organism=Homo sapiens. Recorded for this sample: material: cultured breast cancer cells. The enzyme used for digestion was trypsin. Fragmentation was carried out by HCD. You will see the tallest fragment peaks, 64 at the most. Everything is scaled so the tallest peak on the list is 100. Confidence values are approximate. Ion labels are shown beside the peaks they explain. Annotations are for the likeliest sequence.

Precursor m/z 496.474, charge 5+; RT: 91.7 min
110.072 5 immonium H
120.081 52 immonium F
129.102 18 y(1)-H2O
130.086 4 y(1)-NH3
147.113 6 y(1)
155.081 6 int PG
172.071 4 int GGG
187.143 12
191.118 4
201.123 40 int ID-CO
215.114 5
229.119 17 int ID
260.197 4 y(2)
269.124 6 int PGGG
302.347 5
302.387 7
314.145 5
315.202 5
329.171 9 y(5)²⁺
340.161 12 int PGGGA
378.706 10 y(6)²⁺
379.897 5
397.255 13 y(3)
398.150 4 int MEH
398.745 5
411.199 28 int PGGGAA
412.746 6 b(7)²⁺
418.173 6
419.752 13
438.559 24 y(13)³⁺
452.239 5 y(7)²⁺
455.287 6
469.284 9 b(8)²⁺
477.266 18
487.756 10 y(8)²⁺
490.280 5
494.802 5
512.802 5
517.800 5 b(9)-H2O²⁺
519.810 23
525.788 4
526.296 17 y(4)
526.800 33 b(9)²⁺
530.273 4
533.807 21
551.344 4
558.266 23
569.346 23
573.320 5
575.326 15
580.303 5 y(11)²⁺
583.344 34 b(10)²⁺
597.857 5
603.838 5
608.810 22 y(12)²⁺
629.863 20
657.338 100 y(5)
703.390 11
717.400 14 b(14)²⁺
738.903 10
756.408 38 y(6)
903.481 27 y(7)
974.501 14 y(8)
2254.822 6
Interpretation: VPRPM[+15.9949]KVIDLPGGGAAFVMEHLK (99%)
Monoisotopic mass: 2477.3287 Da; Share of listed intensity explained: 67%; Taxon: Homo sapiens; Neutral mass: 2477.334 Da